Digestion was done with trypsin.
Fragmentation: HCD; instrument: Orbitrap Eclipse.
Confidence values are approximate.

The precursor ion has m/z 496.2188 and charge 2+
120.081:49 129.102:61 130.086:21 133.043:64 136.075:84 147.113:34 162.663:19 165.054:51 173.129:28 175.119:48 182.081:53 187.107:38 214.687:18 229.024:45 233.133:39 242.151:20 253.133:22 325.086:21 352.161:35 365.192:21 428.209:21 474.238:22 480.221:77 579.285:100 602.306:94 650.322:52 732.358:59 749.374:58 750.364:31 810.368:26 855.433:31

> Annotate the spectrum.
182.081: y1+ +Y | 352.161: b3+ +DVH | 480.221: b4+ +Q | 579.285: b5+ +V | 650.322: b6+ +A | 810.368: b7+ +C(cam) | 187.107: a2+ | 365.192: VHQ internal | 133.043: imm(C(cam)) | 136.075: imm(Y)

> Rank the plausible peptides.
DVHQVAC(cam)Y
Probability: 98%
Alternative assignments: nothing close

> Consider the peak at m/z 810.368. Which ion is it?
You are looking at b7+ at m/z 810.368, which corresponds to the first 7 residues (DVHQVAC), charge 1+.

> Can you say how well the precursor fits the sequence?
The deviation from the calculated m/z of 496.2187 is +0.1 ppm.

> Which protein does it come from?
Kelch-like protein 22 (KLHL22, Q53GT1), residues 510 to 517.

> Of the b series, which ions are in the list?
b3, b4, b5, b6 and b7.